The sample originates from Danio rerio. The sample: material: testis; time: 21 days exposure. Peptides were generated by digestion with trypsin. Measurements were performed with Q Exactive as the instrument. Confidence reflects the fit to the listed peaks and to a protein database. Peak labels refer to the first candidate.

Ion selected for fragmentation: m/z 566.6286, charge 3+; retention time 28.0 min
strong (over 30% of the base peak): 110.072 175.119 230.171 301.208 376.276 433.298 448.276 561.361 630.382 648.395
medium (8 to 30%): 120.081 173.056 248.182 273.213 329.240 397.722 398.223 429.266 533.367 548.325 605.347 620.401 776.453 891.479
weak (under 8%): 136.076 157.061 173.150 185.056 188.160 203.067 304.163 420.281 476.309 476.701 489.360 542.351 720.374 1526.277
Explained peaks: 120.081 -> imm. F; 173.056 -> int GD; 185.056 -> int DS-H2O; 203.067 -> int DS; 230.171 -> tag ion; 273.213 -> a1; 301.208 -> b1; 376.276 -> y1; 420.281 -> a2; 433.298 -> y2; 448.276 -> b2; 533.367 -> a3; 548.325 -> y3; 561.361 -> b3; 605.347 -> y4; 620.401 -> a4; 630.382 -> b4-H2O; 648.395 -> b4; 720.374 -> y5; 776.453 -> b6; 891.479 -> b7
Sequences that fit:
1) [TMT6plex]-AFLSAGDSDGDGK[TMT6plex] [firm, 99%]
Modifications: a TMT 6/10/11-plex tag on the N-terminus and a TMT 6/10/11-plex tag on K13
Elemental formula: C67[13C]8H118N16[15N]2O26
Calculated monoisotopic mass: 1696.8674 Da
Explained intensity: 77%
Cleavages seen: 11 of 12
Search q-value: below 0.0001
Measured neutral mass: 1696.864 Da
Stretches of unproven order: A5-G6